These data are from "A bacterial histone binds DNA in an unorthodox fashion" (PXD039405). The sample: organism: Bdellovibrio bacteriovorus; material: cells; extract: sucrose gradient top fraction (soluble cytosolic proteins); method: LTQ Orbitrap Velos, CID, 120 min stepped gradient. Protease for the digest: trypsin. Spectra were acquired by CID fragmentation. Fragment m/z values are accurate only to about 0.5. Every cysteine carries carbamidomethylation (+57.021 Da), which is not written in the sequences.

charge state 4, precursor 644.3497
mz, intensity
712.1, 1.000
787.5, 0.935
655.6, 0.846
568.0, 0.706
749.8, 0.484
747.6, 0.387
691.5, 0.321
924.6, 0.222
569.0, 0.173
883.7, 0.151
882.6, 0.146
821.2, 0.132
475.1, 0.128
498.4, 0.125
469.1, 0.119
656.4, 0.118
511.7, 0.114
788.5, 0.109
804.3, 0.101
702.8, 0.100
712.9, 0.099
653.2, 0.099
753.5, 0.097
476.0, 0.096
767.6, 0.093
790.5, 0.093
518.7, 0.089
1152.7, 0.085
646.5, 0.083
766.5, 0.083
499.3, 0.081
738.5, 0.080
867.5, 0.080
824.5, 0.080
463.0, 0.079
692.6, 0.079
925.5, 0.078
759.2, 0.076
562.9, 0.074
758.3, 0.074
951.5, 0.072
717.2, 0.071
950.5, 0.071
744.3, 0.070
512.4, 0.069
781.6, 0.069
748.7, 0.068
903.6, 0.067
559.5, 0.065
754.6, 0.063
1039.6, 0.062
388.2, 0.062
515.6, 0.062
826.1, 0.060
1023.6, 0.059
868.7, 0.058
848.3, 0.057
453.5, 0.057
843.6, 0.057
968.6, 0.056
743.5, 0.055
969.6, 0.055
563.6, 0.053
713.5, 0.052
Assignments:
475.1: y15+++
512.4: y10++
646.5: y14-H2O++
655.6: y14++
712.1: y15++
738.5: y16-H2O++
747.6: y16++
749.8: y22+++
766.5: y7
767.6: b15-H2O++
787.5: y23+++
804.3: y17++ or b24-H2O+++
826.1: b16++
867.5: y8
924.6: y9
925.5: y9 13C
951.5: b8-NH3
968.6: b8
1023.6: y10
1152.7: b10
Putative IDs: {"NTLPHLYELALGGTAVGTGLNTHPK": "99%"}
Molecular formula: C115H184N32O35 | Theoretical neutral mass: 2573.3602 Da | Precursor mass error: +3.7 ppm | Matched intensity: 52% | Species: Bdellovibrio bacteriovorus | Neutral mass: 2573.370 Da